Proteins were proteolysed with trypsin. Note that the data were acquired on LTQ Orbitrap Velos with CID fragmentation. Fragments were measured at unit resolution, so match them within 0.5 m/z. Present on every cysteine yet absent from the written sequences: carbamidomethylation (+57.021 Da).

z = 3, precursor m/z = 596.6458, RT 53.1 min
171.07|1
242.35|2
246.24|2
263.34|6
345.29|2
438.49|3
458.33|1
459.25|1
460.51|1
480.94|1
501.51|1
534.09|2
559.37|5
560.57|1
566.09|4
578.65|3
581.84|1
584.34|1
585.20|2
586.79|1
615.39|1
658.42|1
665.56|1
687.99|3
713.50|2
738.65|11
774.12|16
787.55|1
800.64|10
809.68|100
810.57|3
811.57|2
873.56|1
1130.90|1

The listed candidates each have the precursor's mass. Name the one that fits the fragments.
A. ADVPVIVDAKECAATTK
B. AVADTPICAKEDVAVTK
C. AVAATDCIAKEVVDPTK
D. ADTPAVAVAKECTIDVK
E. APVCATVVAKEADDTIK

Option C. Matched b and y ions by option: 2 for A, 9 for B, 17 for C, 2 for D and 2 for E.

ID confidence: confident
Peak assignments:
- y3, 345.29
- y5, 559.37
- y12++, 687.99
- y13++, 738.65
- y14++, 774.12
- y15++, 809.68
- b3, 242.35
- b11++, 566.09
- y15-H2O++, 800.64
- b14-H2O++, 713.50
- y5 M+1, 560.57